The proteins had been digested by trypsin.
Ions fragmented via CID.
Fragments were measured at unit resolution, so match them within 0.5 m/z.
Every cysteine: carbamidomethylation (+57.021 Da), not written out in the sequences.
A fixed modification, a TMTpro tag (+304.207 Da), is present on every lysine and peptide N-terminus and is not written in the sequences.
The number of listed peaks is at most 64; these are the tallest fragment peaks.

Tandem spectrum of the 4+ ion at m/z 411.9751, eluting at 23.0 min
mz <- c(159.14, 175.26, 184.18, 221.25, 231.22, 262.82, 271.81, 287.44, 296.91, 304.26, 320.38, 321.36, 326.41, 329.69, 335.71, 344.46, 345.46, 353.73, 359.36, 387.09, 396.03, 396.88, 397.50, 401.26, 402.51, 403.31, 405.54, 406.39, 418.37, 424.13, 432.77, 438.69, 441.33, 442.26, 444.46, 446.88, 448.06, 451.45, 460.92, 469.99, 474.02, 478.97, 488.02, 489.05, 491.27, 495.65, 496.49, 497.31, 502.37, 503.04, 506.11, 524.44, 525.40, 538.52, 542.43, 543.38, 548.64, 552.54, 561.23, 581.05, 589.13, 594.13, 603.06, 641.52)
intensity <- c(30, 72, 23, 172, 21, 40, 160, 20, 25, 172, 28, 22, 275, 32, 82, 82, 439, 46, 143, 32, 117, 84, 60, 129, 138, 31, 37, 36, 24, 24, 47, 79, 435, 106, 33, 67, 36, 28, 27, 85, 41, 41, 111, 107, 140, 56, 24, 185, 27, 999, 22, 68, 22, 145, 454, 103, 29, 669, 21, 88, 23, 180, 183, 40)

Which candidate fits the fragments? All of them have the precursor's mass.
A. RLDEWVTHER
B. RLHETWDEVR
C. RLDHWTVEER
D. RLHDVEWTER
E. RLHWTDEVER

Answer A: RLDEWVTHER. The b and y ion matches total 18 for A, 6 for B, 10 for C, 8 for D and 8 for E.

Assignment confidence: almost certain, 99%
Peak labels: 175.26 y1 | 304.26 y2 | 441.33 y3 | 221.25 y3^2 | 542.43 y4 | 271.81 y4^2 | 641.52 y5 | 345.46 b3^2 | 503.04 b5^2 | 552.54 b6^2 | 603.06 b7^2 | 491.27 b9^3 | 469.99 y7-18^2 | 594.13 b7-18^2 | 159.14 immonium W | 442.26 y3 isotope | 543.38 y4 isotope